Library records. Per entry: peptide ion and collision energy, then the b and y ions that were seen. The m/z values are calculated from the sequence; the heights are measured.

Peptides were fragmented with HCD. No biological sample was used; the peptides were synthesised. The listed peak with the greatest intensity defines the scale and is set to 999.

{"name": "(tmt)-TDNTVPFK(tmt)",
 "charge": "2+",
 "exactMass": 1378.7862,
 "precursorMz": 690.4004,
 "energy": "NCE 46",
 "peaks": [[331.218,270,"b1"],[376.276,739,"y1"],[446.245,999,"b2"],[523.344,240,"y2"],[560.288,769,"b3"],[620.397,969,"y3"],[661.335,769,"b4"],[719.465,70,"y4"],[760.404,150,"b5"],[820.513,10,"y5"],[857.457,10,"b6"],[934.556,10,"y6"]]}

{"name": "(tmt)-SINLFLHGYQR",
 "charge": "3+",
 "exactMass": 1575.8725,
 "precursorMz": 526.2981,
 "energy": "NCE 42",
 "peaks": [[175.119,250,"y1"],[303.178,40,"y2"],[317.202,150,"b1"],[330.664,260,"y5^2"],[430.286,220,"b2"],[466.241,70,"y3"],[523.262,619,"y4"],[544.329,999,"b3"],[657.413,589,"b4"],[660.321,410,"y5"],[773.405,160,"y6"],[804.482,230,"b5"],[917.566,40,"b6"],[920.474,70,"y7"]]}

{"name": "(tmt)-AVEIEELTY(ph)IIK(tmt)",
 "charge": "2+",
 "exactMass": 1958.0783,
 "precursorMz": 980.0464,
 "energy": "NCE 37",
 "peaks": [[301.207,619,"b1"],[376.276,999,"y1"],[400.276,470,"b2"],[489.360,400,"y2"],[529.318,889,"b3"],[602.444,220,"y3"],[642.402,340,"b4"],[771.445,360,"b5"],[845.474,120,"y4"],[900.488,470,"b6"],[946.521,160,"y5"],[1013.572,250,"b7"],[1059.605,120,"y6"],[1114.619,140,"b8"],[1188.648,40,"y7"],[1317.690,50,"y8"],[1357.649,80,"b9"],[1430.775,60,"y9"],[1470.733,80,"b10"],[1559.817,20,"y10"],[1583.817,40,"b11"],[1658.885,30,"y11"]]}

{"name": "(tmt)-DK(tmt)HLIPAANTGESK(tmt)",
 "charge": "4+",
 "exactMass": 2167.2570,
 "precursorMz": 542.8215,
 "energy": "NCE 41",
 "peaks": [[232.158,30,"y2^2"],[280.509,30,"b3^3"],[318.204,40,"b4^3"],[345.197,40,"b1"],[351.731,30,"b2^2"],[355.899,50,"b5^3"],[376.276,260,"y1"],[388.250,20,"b6^3"],[411.929,30,"b7^3"],[420.261,569,"b3^2"],[463.308,679,"y2"],[476.803,939,"b4^2"],[533.345,999,"b5^2"],[581.871,50,"b6^2"],[592.350,160,"y3"],[617.390,170,"b7^2"],[649.372,250,"y4"],[652.908,80,"b8^2"],[702.455,10,"b2"],[709.930,40,"b9^2"],[750.419,40,"y5"],[839.514,30,"b3"],[952.598,40,"b4"],[1065.682,30,"b5"]]}

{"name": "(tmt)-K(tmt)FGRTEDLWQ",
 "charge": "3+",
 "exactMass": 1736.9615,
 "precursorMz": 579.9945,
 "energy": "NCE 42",
 "peaks": [[147.076,260,"y1"],[294.218,40,"b1^2"],[333.156,30,"y2"],[367.752,20,"b2^2"],[396.263,20,"b3^2"],[474.313,30,"b4^2"],[524.837,10,"b5^2"],[587.428,30,"b1"],[589.358,110,"b6^2"],[646.872,999,"b7^2"],[703.414,60,"b8^2"],[1292.736,20,"b7"]]}

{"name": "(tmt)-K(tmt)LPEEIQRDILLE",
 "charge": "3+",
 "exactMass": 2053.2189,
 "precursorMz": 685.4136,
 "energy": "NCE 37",
 "peaks": [[148.060,390,"y1"],[261.145,448,"y2"],[294.218,999,"b1^2"],[350.760,884,"b2^2"],[374.229,11,"y3"],[399.286,34,"b3^2"],[463.807,379,"b4^2"],[528.329,471,"b5^2"],[584.871,241,"b6^2"],[587.428,172,"b1"],[648.900,138,"b7^2"],[700.512,69,"b2"],[726.951,23,"b8^2"],[758.441,34,"y6"],[784.464,253,"b9^2"],[841.006,172,"b10^2"],[886.499,46,"y7"],[897.548,230,"b11^2"],[954.090,34,"b12^2"],[999.583,80,"y8"],[1055.650,23,"b5"],[1128.626,69,"y9"],[1257.668,23,"y10"],[1354.721,138,"y11"],[1467.805,11,"y12"]]}

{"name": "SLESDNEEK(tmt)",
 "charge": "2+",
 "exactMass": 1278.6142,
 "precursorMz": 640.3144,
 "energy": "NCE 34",
 "peaks": [[201.123,789,"b2"],[330.166,230,"b3"],[374.706,20,"y4^2"],[376.276,799,"y1"],[417.198,30,"b4"],[475.735,20,"y6^2"],[505.318,999,"y2"],[532.225,60,"b5"],[634.361,450,"y3"],[748.404,430,"y4"],[775.310,30,"b7"],[863.431,250,"y5"],[950.463,589,"y6"],[1079.505,170,"y7"]]}

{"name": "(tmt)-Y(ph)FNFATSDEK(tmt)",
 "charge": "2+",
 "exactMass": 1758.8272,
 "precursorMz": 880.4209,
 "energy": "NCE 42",
 "peaks": [[376.276,579,"y1"],[473.200,999,"b1"],[505.318,819,"y2"],[620.345,100,"y3"],[707.377,220,"y4"],[734.311,749,"b3"],[808.425,220,"y5"],[879.462,180,"y6"],[881.380,320,"b4"],[952.417,140,"b5"],[1026.531,60,"y7"],[1140.573,50,"y8"],[1255.523,50,"b8"],[1287.642,40,"y9"]]}

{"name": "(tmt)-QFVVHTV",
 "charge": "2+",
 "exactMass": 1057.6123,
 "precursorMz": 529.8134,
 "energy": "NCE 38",
 "peaks": [[110.071,999,"H immonium"],[118.086,20,"y1"],[219.134,110,"y2"],[356.193,80,"y3"],[358.229,170,"b1"],[420.750,140,"b5^2"],[471.274,140,"b6^2"],[505.297,380,"b2"],[604.366,779,"b3"],[703.434,799,"b4"],[840.493,20,"b5"]]}

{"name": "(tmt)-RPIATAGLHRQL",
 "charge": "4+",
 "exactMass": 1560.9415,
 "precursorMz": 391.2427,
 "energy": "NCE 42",
 "peaks": [[132.102,137,"y1"],[193.639,176,"b1^2"],[277.164,98,"y4^2"],[298.708,235,"b3^2"],[334.226,392,"b4^2"],[384.750,999,"b5^2"],[386.271,196,"b1"],[416.262,470,"y3"],[420.269,685,"b6^2"],[448.779,999,"b7^2"],[483.324,118,"b2"],[505.321,98,"b8^2"],[553.320,744,"y4"],[596.408,59,"b3"],[667.445,118,"b4"],[723.426,118,"y6"],[768.493,157,"b5"],[794.463,78,"y7"],[896.552,313,"b7"]]}

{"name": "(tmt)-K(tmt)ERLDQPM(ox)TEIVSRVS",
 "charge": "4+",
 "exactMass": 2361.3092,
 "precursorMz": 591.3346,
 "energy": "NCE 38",
 "peaks": [[106.050,90,"y1"],[294.218,40,"b1^2"],[358.739,40,"b2^2"],[361.219,50,"y3"],[367.566,999,"b5^3"],[410.252,370,"b6^3"],[442.603,490,"b7^3"],[448.251,290,"y4"],[491.615,330,"b8^3"],[525.297,80,"b9^3"],[547.320,739,"y5"],[550.845,789,"b5^2"],[568.311,150,"b10^3"],[614.874,450,"b6^2"],[660.404,549,"y6"],[663.401,80,"b7^2"],[736.918,100,"b8^2"],[787.442,80,"b9^2"],[789.446,290,"y7"],[851.964,110,"b10^2"],[890.494,320,"y8"]]}

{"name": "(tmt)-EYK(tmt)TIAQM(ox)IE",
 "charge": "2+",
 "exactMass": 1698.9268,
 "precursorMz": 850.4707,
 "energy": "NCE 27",
 "peaks": [[148.060,10,"y1"],[261.145,20,"y2"],[359.213,60,"b1"],[408.180,60,"y3"],[522.276,30,"b2"],[536.238,30,"y4"],[547.337,170,"b5^2"],[582.855,180,"b6^2"],[607.276,20,"y5"],[646.884,599,"b7^2"],[720.402,999,"b8^2"],[776.944,869,"b9^2"],[821.407,10,"y7"],[879.534,50,"b3"],[980.582,50,"b4"],[1093.666,130,"b5"],[1164.703,140,"b6"],[1292.761,120,"b7"],[1341.729,50,"y9"],[1439.797,20,"b8"]]}